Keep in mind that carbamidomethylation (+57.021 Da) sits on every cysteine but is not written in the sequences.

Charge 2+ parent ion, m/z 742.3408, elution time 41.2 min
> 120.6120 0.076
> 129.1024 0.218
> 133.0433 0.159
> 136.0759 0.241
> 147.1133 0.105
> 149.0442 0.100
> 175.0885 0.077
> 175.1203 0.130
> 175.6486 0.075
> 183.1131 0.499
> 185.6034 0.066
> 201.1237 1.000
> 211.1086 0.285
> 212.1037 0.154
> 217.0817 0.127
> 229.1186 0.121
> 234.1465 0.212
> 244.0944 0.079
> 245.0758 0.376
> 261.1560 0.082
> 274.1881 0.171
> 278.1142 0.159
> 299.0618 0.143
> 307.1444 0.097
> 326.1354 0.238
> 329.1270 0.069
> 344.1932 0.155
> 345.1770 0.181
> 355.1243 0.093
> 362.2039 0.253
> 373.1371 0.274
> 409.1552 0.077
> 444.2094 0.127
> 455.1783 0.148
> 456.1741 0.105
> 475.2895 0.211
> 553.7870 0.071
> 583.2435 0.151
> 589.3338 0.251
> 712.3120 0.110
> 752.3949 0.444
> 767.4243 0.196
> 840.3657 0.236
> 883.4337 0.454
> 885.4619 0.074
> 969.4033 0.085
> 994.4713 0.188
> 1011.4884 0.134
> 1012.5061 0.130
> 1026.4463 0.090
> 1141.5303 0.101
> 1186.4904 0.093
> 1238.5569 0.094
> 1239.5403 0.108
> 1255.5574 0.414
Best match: EVDEQMYNIQSK (prob. 0.99)
Modified residues: none | Elemental formula: C62H98N16O24S | Error: +0.7 ppm | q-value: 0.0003 | Stretches of unproven order: E1-V2, D3-E4
Fragment annotation:
- y1-H2O, 129.10
- imm(Y), 136.08
- y1, 147.11
- a2, 201.12
- b2-H2O, 211.11
- internal-DE-CO, 217.08
- b2, 229.12
- y2, 234.15
- internal-DE, 245.08
- internal-YN, 278.11
- b3-H2O, 326.14
- y3-H2O, 344.19
- y3-NH3, 345.18
- internal-DEQ-H2O, 355.12
- y3, 362.20
- internal-DEQ, 373.14
- internal-MYN, 409.16
- b4-H2O, 455.18
- y4, 475.29
- b5-H2O, 583.24
- y5, 589.33
- y6, 752.39
- y7, 883.43
- y8-NH3, 994.47
- y8, 1011.49
- y10-NH3, 1238.56
- y10, 1255.56

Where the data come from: The proteins underwent trypsin digestion. Mass spectrometer: Q Exactive HF.